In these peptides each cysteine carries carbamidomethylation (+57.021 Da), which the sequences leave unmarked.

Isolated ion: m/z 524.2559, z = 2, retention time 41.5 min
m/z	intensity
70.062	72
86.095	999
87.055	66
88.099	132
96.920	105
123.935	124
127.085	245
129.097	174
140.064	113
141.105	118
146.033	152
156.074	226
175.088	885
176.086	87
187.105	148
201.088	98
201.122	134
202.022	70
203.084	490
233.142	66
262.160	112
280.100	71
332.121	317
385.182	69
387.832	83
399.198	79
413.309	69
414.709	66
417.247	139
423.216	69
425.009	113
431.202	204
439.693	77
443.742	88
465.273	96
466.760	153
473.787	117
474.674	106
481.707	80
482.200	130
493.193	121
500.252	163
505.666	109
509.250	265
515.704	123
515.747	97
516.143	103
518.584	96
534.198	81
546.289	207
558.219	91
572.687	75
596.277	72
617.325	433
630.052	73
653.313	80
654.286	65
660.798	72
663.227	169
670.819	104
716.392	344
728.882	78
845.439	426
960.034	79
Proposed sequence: AMEVAEELR (confidence 90%)
Formula: C43H74N12O16S; Calculated monoisotopic mass: 1046.5066 Da; Matched intensity: 46%; Cleavages seen: 5 of 8; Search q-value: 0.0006; Protein: Heterodimeric geranylgeranyl pyrophosphate synthase small subunit (L484_001146, W9RIP4); Measured neutral mass: 1046.497 Da
Peaks accounted for:
70.062	72	?
86.095	999	imm. L/I
87.055	66	?
88.099	132	?
96.920	105	?
123.935	124	?
127.085	245	?
129.097	174	?
140.064	113	?
141.105	118	?
146.033	152	?
156.074	226	?
175.088	885	a2+
176.086	87	?
187.105	148	?
201.088	98	internal AE
201.122	134	?
202.022	70	?
203.084	490	b2+
233.142	66	?
262.160	112	?
280.100	71	?
332.121	317	b3+
385.182	69	?
387.832	83	?
399.198	79	?
413.309	69	?
414.709	66	y7-NH3++
417.247	139	y3+
423.216	69	y7++
425.009	113	?
431.202	204	b4+
439.693	77	?
443.742	88	?
465.273	96	?
466.760	153	?
473.787	117	?
474.674	106	?
481.707	80	?
482.200	130	?
493.193	121	?
500.252	163	?
505.666	109	?
509.250	265	?
515.704	123	?
515.747	97	prec-NH3++
516.143	103	?
518.584	96	?
534.198	81	?
546.289	207	y4+
558.219	91	?
572.687	75	?
596.277	72	?
617.325	433	y5+
630.052	73	?
653.313	80	?
654.286	65	?
660.798	72	?
663.227	169	?
670.819	104	?
716.392	344	y6+
728.882	78	?
845.439	426	y7+
960.034	79	?

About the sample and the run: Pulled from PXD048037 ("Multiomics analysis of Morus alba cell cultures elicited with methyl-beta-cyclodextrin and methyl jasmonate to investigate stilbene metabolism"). Source species: Morus alba. Sample details: material: suspension culture cells; extract: total protein, phenol extraction, tryptic digest. Digestion: trypsin. Note that the data were acquired on 6550 iFunnel Q-TOF LC/MS with CID fragmentation.